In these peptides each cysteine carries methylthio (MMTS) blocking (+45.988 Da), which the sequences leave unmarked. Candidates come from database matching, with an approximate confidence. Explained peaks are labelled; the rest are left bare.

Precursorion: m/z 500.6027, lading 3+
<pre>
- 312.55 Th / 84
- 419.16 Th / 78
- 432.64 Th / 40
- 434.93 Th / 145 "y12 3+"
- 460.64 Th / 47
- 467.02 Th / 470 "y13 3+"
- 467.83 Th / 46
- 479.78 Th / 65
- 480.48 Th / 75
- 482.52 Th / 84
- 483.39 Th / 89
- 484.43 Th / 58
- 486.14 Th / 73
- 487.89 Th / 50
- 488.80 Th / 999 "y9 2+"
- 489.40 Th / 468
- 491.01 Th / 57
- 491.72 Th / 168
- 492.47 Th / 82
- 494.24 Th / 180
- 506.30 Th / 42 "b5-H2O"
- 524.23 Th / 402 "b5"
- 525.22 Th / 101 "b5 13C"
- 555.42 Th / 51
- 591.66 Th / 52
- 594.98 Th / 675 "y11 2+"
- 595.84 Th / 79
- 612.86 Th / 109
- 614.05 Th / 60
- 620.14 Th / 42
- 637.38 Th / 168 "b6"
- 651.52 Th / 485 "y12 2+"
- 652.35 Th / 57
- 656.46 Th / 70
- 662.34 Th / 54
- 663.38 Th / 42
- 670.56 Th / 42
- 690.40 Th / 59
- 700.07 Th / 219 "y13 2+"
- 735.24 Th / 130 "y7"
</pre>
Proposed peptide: TPLPDLKDSEAVSK (firm)
Modified residues: none
Calculated monoisotopic mass: 1498.7879 Da
Precursor mass error: -1.1 ppm
Matched intensity: 61%
Cleavages seen: 6 of 13
Source protein: Mitochondrial import receptor subunit TOM20 (BEMITA_LOCUS11952, A0A9P0F9C4)
Location: 59-72
Stretches of unproven order: P4-D5, D8-K14

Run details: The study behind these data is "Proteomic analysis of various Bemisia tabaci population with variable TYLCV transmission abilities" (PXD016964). The material is from Bemisia tabaci. Proteins were proteolysed with trypsin. Analysis was carried out on LTQ Orbitrap Velos. Fragment masses are of low resolution, good to about 0.5 m/z.